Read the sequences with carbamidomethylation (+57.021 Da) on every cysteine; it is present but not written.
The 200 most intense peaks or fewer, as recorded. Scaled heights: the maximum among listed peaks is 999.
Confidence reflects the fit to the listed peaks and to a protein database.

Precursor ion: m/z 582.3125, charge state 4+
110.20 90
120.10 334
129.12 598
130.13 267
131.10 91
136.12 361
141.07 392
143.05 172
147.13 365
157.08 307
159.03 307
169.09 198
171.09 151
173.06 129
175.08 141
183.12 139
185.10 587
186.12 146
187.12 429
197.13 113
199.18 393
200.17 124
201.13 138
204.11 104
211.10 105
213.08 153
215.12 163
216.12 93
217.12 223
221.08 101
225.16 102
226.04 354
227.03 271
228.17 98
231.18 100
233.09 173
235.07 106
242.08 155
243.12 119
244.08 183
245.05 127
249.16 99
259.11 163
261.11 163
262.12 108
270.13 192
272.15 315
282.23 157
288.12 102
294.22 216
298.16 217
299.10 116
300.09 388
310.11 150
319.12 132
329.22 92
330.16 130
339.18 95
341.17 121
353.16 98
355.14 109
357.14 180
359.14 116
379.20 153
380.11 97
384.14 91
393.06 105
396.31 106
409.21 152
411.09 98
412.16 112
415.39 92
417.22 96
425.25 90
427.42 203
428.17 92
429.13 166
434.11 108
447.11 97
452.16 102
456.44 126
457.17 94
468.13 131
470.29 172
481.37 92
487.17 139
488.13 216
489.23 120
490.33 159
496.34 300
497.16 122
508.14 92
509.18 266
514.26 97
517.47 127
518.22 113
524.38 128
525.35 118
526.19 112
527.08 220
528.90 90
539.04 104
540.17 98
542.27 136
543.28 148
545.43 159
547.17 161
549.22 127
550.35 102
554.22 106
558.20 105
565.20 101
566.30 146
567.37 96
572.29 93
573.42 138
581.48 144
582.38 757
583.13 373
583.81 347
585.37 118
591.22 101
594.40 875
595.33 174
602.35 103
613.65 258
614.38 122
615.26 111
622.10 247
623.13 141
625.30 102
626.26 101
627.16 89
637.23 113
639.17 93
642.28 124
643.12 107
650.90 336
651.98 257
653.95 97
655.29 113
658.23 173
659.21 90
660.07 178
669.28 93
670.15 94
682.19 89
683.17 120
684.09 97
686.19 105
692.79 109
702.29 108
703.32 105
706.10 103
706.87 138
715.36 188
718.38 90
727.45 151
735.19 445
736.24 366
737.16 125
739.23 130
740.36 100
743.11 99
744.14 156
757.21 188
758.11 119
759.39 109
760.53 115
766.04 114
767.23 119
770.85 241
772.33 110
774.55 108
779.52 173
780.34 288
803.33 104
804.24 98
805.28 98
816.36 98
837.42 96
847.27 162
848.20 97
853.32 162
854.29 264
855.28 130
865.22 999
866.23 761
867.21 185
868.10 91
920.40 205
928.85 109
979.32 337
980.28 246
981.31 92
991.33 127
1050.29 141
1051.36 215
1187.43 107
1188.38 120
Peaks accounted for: 147.13 -> y1, 310.11 -> y2, 409.21 -> y3, 524.38 -> y4, 639.17 -> y5, 854.29 -> y7, 496.34 -> y8++, 594.40 -> y10++, 650.90 -> y11++, 865.22 -> y15++, 244.08 -> b3, 357.14 -> b4, 470.29 -> b5, 655.29 -> b7, 129.12 -> y1-H2O, 226.04 -> b3-H2O, 110.20 -> immonium H, 136.12 -> immonium Y, 855.28 -> y7 isotope
Best candidate: GSVIIQGLEEIPVHSKDDVYK, 99%
PTMs: none | Calculated monoisotopic mass: 2325.2216 Da | Error: -0.3 ppm | Explained intensity: 17% | Bond coverage: 14 of 20 | Neutral mass: 2325.221 Da

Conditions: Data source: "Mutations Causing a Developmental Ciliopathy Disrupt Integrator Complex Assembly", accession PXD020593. The study's record names Drosophila melanogaster and Homo sapiens. Conditions of this sample: strain: S2. The protease here was trypsin. For these measurements the instrument was Orbitrap Fusion. Low-resolution MS/MS; allow 0.5 m/z on fragment masses.